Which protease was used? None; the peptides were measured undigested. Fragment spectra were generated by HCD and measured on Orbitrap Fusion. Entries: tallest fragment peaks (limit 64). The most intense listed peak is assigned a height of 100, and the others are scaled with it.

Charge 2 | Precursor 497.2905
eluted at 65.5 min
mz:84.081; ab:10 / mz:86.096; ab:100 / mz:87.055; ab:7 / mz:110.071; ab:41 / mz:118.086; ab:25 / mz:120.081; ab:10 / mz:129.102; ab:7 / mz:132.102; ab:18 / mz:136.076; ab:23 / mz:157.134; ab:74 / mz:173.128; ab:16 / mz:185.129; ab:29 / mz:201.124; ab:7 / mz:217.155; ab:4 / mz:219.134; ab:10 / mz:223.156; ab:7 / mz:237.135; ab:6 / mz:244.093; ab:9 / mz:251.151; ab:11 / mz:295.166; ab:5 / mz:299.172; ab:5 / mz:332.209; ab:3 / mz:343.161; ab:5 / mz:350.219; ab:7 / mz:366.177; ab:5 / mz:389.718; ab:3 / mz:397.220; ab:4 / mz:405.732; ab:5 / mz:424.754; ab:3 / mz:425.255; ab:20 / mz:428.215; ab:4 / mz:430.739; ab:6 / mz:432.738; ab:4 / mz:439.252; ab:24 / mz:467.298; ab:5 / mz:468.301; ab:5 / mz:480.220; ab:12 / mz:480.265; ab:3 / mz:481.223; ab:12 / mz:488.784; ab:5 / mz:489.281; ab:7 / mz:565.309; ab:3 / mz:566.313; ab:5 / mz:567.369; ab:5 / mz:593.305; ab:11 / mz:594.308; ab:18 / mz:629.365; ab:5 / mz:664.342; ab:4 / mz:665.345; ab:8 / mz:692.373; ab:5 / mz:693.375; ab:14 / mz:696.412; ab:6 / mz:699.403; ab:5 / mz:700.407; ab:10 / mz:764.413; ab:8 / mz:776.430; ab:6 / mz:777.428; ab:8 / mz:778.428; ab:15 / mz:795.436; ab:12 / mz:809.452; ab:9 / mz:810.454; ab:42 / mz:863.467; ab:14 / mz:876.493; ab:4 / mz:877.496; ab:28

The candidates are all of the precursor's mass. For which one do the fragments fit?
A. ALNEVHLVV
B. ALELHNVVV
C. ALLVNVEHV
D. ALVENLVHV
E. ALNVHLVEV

A, that is, ALNEVHLVV. b and y ion matches: 10 for A, 6 for B, 4 for C, 5 for D and 5 for E.

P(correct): 0.99
Peak annotations: 86.096 (imm(L/I)), 87.055 (imm(N)), 110.071 (imm(H)), 118.086 (y1), 157.134 (a2), 185.129 (b2), 217.155 (y2), 299.172 (b3), 343.161 (internal NEV), 350.219 (internal VHL), 366.177 (internal EVH), 428.215 (b4), 467.298 (y4), 480.220 (internal NEVH), 664.342 (b6), 777.428 (b7), 809.452 (y7), 876.493 (b8)